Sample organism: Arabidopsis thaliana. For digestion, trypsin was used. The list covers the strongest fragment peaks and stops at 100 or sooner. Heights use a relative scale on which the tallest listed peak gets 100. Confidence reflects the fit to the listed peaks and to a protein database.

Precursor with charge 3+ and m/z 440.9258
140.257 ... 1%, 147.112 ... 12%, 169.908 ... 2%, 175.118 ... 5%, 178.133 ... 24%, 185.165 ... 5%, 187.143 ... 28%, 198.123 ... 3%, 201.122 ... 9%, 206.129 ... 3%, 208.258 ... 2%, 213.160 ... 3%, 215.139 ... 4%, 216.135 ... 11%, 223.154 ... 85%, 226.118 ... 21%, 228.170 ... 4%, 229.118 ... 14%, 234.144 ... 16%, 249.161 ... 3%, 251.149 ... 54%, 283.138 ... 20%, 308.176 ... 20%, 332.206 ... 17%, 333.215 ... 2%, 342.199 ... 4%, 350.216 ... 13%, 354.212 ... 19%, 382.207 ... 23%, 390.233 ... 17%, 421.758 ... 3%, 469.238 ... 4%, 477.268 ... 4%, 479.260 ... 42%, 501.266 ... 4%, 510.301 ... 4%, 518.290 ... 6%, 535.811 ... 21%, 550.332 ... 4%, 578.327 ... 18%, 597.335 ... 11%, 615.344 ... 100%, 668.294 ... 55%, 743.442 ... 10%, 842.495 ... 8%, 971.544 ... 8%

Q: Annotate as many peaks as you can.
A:
147.112,y1
234.144,y2
333.215,y3
390.233,y4
518.290,y5
615.344,y6
308.176,y6^2+
743.442,y7
421.758,y8^2+
971.544,y9
535.811,y10^2+
251.149,b2
350.216,b3
479.260,b4
578.327,b5
216.135,y2-H2O
501.266,y5-NH3
597.335,y6-H2O
477.268,y9-H2O^2+
332.206,b3-H2O
223.154,a2
550.332,a5
185.165,int(IV-CO)
198.123,int(PQ-CO)
201.122,int(VE-CO)
213.160,int(IV)
226.118,int(PQ)
228.170,int(VK)
229.118,int(VE)
283.138,int(PQG)
342.199,int(IVE)
354.212,int(KPQ)
382.207,int(PQGV)
469.238,int(PQGVS)

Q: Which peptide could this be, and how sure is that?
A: HIVEVKPQGVSK
Confidence in the match: near certain

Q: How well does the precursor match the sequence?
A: The expected m/z is 440.9260, making the error -0.4 ppm.

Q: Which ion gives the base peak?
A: For m/z 615.344, the assignment is y6: the last 6 residues (PQGVSK), charge 1+.